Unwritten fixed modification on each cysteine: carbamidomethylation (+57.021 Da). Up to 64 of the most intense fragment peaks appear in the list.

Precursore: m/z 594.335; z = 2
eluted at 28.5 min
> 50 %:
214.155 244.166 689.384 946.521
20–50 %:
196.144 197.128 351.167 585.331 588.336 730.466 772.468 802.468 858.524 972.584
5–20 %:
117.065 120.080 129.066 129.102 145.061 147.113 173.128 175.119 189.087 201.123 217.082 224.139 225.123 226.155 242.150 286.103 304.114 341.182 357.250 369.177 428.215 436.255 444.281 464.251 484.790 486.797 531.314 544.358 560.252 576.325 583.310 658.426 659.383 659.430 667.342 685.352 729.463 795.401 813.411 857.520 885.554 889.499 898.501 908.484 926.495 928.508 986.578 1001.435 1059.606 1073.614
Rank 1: QIGSLTGSSLPK
Est. probability: 99%
Modified residues: none
Elemental formula: C51H90N14O18
Share of listed intensity explained: 57%
Bonds covered: 11 of 11
Taxon: Flavobacterium johnsoniae
Matched peaks: [(147.113, "y1+"), (244.166, "y2+"), (357.250, "y3+"), (444.281, "y4+"), (531.314, "y5+"), (588.336, "y6+"), (689.384, "y7+"), (802.468, "y8+"), (889.499, "y9+"), (946.521, "y10+"), (1059.606, "y11+"), (242.150, "b2+"), (129.102, "y1-H2O+"), (226.155, "y2-H2O+"), (928.508, "y10-H2O+"), (224.139, "b2-H2O+"), (225.123, "b2-NH3+"), (369.177, "b4-NH3+"), (583.310, "b6-NH3+"), (813.411, "b9-H2O+"), (926.495, "b10-H2O+"), (214.155, "a2+"), (585.331, "precursor-H2O++"), (117.065, "int. GS-CO"), (145.061, "int. GS")]
Probably mixed in: ISQQAGTLVLR (2+), giving y1+ 175.119, b2+ 201.123, y6+ 658.426, y7+ 729.463, y8+ 857.520, b9+ 898.501

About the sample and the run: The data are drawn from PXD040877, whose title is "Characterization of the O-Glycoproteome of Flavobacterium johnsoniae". The material is from Flavobacterium johnsoniae UW101. Conditions of this sample: strain: UW101; extract: SDS-PAGE gel bands, trypsin digest. Protease for the digest: trypsin. The mass spectrometer used for acquisition was Orbitrap Fusion Lumos.